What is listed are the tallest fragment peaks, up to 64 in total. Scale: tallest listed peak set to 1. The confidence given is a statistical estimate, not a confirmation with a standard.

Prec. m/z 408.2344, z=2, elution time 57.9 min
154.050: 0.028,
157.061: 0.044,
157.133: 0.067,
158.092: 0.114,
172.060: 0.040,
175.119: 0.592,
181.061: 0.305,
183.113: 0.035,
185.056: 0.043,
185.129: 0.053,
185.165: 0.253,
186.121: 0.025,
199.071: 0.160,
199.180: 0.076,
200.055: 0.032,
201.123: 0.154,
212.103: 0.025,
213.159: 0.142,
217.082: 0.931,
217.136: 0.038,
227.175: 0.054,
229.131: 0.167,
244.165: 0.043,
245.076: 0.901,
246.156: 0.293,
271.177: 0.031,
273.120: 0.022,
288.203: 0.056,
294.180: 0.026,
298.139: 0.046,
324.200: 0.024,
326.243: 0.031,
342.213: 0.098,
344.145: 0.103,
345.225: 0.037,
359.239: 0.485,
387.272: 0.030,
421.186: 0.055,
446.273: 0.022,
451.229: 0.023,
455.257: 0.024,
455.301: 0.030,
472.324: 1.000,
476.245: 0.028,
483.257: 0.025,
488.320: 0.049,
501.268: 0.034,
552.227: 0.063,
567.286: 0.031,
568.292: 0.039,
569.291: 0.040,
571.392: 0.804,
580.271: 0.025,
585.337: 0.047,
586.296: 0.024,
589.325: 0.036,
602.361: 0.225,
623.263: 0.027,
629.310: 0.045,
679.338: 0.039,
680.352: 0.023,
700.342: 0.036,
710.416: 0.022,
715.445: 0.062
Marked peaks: 175.119 -> y1, 246.156 -> y2, 359.239 -> y3, 472.324 -> y4, 571.392 -> y5, 245.076 -> b2, 344.145 -> b3, 158.092 -> y1-NH3, 229.131 -> y2-NH3, 342.213 -> y3-NH3, 455.301 -> y4-NH3, 217.082 -> a2, 157.133 -> internal-LA-CO, 185.129 -> internal-LA, 185.165 -> internal-VL-CO, 199.180 -> internal-LL-CO, 213.159 -> internal-VL, 227.175 -> internal-LL, 326.243 -> internal-VLL
Candidate: DEVLLAR
Match probability: 99%
PTMs: none
Precursor mass error: -0.8 ppm
Matched intensity: 73%
Backbone bonds with an ion: 5 of 6
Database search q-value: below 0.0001
Taxon: Ruegeria pomeroyi
Measured neutral mass: 814.454 Da
Residues the ladder does not order: D1-E2

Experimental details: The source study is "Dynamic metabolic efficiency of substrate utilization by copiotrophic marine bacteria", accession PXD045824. Organisms in this study: Alteromonas macleodii and Ruegeria pomeroyi DSS-3. Recorded for this sample: strain: DSS-3; material: cells; medium: acetate. Digestion was done with trypsin. Note that the instrument was Orbitrap Fusion.